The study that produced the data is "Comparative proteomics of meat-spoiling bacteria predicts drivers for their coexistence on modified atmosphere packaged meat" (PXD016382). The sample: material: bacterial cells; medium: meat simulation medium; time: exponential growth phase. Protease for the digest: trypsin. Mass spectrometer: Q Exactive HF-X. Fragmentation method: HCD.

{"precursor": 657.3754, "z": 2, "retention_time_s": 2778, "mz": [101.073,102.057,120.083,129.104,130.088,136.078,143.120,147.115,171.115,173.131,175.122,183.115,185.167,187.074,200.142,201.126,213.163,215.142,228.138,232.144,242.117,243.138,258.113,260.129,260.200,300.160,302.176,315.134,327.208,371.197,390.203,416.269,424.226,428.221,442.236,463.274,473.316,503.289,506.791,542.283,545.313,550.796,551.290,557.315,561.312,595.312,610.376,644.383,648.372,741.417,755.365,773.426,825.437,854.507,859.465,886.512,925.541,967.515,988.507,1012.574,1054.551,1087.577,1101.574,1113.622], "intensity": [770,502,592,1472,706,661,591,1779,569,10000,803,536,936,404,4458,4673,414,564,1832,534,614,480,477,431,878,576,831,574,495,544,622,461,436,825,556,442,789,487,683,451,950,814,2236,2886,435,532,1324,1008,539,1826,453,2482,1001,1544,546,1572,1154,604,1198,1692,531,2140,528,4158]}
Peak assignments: 147.115 = y1 +K, 260.200 = y2 +L, 473.316 = y4 +NV, 610.376 = y5 +H, 741.417 = y6 +M, 854.507 = y7 +L, 925.541 = y8 +A, 463.274 = y8^2+, 1012.574 = y9 +S, 506.791 = y9^2+, 1113.622 = y10 +T, 557.315 = y10^2+, 201.126 = b2 +TV, 302.176 = b3 +T, 1054.551 = b10, 129.104 = y1-H2O, 130.088 = y1-NH3, 183.115 = b2-H2O, 371.197 = b4-H2O, 442.236 = b5-H2O, 173.131 = a2, 648.372 = precursor-H2O^2+, 185.167 = VL-CO internal, 213.163 = VL internal, 242.117 = TSA-H2O internal, 260.129 = TSA internal, 327.208 = NVL internal
ID: TVTSALMHNVLK (prob. 99%)
Precursor error: +14.4 ppm
Cleavages seen: 9 of 11
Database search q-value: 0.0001
Protein's organism: Brochothrix thermosphacta
Observed mass: 1312.736 Da
Residues the ladder does not order: T1-V2, N9-V10
Likely interfering peptide: LGEQIEVEIQR [z=2] - 171.115 = b2, 175.122 = y1, 300.160 = b3, 416.269 = y3, 428.221 = b4, 545.313 = y4, 644.383 = y5, 773.426 = y6, 886.512 = y7